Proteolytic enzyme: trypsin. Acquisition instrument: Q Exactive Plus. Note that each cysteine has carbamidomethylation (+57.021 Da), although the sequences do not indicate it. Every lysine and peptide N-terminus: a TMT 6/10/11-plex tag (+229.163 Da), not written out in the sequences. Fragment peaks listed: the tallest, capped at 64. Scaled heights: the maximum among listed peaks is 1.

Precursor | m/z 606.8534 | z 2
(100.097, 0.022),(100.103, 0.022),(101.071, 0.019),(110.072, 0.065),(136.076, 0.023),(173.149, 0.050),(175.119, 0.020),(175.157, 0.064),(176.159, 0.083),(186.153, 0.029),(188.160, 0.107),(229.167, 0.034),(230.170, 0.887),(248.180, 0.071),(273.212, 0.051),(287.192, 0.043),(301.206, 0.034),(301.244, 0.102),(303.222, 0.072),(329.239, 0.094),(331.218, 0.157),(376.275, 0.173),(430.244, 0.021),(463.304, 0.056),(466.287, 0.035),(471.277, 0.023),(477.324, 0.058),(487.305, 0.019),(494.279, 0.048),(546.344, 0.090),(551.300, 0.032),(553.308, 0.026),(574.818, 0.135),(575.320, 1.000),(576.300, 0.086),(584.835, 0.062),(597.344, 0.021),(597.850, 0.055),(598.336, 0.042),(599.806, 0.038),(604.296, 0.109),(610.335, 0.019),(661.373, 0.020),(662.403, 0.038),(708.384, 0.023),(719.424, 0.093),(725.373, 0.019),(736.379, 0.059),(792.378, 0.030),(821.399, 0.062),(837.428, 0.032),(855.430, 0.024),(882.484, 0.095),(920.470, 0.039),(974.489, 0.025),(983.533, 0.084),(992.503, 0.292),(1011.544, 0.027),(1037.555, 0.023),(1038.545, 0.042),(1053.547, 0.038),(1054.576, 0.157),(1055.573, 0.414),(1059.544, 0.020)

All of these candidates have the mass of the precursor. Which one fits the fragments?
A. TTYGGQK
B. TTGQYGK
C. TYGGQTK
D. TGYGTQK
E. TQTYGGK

Answer: C (TYGGQTK). Tally of matched b and y ions: 4 for A, 4 for B, 10 for C, 6 for D and 4 for E.

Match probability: 0.95
Peak labels:
- cleaved tag, 230.17
- y1, 376.28
- b1, 331.22
- y6, 882.48
- y5, 719.42
- a1, 303.22
- b5, 736.38
- y2, 477.32
- precursor-H2O(2+), 597.85
- b2, 494.28
- precursor-NH3(2+), 598.34
- y4, 662.40
- a2, 466.29
- b6, 837.43
- b3, 551.30
- Imm-Y, 136.08
- a5, 708.38
- Imm-Q, 101.07